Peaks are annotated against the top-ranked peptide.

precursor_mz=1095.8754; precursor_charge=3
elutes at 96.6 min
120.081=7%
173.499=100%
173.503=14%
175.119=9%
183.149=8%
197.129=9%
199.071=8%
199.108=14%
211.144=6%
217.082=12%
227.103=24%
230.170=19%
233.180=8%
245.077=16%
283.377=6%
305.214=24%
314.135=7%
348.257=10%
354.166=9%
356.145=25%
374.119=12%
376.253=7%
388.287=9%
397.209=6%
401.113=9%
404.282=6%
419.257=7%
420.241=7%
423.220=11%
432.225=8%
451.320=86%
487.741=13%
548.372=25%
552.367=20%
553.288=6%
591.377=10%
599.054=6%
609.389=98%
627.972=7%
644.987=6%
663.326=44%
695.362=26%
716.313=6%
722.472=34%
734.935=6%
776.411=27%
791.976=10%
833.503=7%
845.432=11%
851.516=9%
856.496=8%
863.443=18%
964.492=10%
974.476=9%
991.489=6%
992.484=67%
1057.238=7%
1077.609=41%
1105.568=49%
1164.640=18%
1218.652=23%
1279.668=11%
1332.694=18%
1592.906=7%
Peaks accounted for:
ion	m/z
y(1)	451.320
y(2)	552.367
y(3)	609.389
y(4)	722.472
y(5)	851.516
y(7)	1077.609
y(8)	1164.640
y(9)	1279.668
b(1)	419.257
b(3)	663.326
b(4)	776.411
b(5)	863.443
b(6)	992.484
b(7)	1105.568
b(8)	1218.652
b(9)	1332.694
y(3)-H2O	591.377
y(5)-H2O	833.503
b(5)-H2O	845.432
b(6)-H2O	974.476
a(6)	964.492
internal SE-H2O	199.071
internal PE-CO	199.108
internal SE	217.082
internal PE	227.103
internal ED	245.077
internal SPE	314.135
internal PEE	356.145
internal DEE	374.119
cleaved tag	305.214
Leading candidate: [TMTpro]-NEDLSELLNGMDEELDSPEELGTK[TMTpro]
Chance of being right: 99%
Mods: a TMTpro tag on the N-terminus and a TMTpro tag on K24
Elemental formula: C126[13C]14H227N29[15N]4O54S
Calculated mass: 3284.6103 Da
Error: -1.8 ppm
Backbone bonds with an ion: 16 of 23

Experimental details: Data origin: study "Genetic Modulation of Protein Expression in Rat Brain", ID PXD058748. The sample under study is from Rattus norvegicus. Conditions of this sample: material: whole brain. Protein digestion was performed with trypsin. These are HCD spectra acquired on Orbitrap Fusion.